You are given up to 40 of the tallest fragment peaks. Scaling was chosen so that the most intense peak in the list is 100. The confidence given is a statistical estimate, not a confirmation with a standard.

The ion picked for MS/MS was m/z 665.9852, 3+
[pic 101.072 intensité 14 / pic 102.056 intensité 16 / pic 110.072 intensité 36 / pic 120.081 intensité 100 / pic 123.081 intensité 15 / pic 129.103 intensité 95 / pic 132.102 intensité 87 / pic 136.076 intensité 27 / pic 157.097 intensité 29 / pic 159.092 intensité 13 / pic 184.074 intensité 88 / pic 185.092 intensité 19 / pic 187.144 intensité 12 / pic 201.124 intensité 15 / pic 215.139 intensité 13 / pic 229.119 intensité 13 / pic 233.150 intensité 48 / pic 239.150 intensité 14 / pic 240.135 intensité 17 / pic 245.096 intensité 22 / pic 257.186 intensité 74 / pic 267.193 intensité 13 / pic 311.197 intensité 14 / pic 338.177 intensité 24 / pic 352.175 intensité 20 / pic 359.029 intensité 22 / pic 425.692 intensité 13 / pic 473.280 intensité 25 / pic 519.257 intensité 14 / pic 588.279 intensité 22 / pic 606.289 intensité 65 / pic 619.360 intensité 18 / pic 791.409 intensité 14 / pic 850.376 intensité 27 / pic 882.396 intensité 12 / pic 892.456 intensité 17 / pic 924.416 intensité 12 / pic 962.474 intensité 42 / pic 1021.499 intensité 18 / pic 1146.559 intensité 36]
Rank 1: KQFDSPM(ox)PSPFHGGSFTL, very likely, 90%
Monoisotopic mass: 1994.9196 Da
Explained intensity: 55%
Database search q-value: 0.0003
Precursor neutral mass: 1994.934 Da
Stretches of unproven order: K1-D4, P8-S9, P10-F16
Peak annotations: 101.072 [imm. Q]; 110.072 [imm. H]; 120.081 [imm. F]; 132.102 [y1]; 157.097 [internal SP-CO]; 185.092 [internal SP]; 215.139 [y2-H2O]; 233.150 [y2]; 239.150 [b2-H2O]; 240.135 [b2-NH3]; 245.096 [internal PM(ox)]; 352.175 [b6 2+]; 425.692 [b7 2+]; 519.257 [b4]; 588.279 [b5-H2O]; 606.289 [b5]; 850.376 [b7]; 882.396 [b16 2+]; 924.416 [b17-NH3 2+]; 962.474 [y9]; 1146.559 [y11]

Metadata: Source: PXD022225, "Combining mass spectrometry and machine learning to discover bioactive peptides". The analysed material came from Mus musculus. Recorded for this sample: material: brain; strain: C57BL/KS; genotype: Lepr db/+; health: lean control; time: age 15 weeks. The peptides were analyzed without enzymatic digestion. Fragmentation was done with HCD.